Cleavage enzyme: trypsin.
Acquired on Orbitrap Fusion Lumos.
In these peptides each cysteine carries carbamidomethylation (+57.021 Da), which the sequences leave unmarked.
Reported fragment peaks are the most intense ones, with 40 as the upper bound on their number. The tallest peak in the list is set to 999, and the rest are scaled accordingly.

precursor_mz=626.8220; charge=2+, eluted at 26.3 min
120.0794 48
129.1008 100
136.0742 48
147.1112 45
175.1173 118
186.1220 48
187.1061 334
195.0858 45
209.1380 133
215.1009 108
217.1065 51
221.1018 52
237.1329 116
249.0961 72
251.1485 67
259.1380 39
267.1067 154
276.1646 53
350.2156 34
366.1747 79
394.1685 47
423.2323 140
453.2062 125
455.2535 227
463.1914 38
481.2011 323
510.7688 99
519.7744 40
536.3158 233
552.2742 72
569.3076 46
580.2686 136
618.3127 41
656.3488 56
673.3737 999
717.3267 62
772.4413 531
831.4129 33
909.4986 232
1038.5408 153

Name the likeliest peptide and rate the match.
DVEHVHLFTR
Reliability: 0.99

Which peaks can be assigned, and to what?
120.08 -> F immonium; 175.12 -> y1; 187.11 -> a2; 209.14 -> int(HV-CO); 215.10 -> b2; 237.13 -> int(HV); 249.10 -> int(EH-H2O); 251.15 -> int(HL); 259.14 -> y2-NH3; 267.11 -> int(EH); 276.16 -> y2; 350.22 -> int(VHL); 366.17 -> int(VEH); 423.23 -> y3; 453.21 -> a4; 455.25 -> y7^2; 463.19 -> b4-H2O; 481.20 -> b4; 510.77 -> y8-H2O^2; 519.77 -> y8^2; 536.32 -> y4; 552.27 -> a5; 569.31 -> y9^2; 580.27 -> b5; 618.31 -> prec-NH3^2; 656.35 -> y5-NH3; 673.37 -> y5; 717.33 -> b6; 772.44 -> y6; 909.50 -> y7; 1038.54 -> y8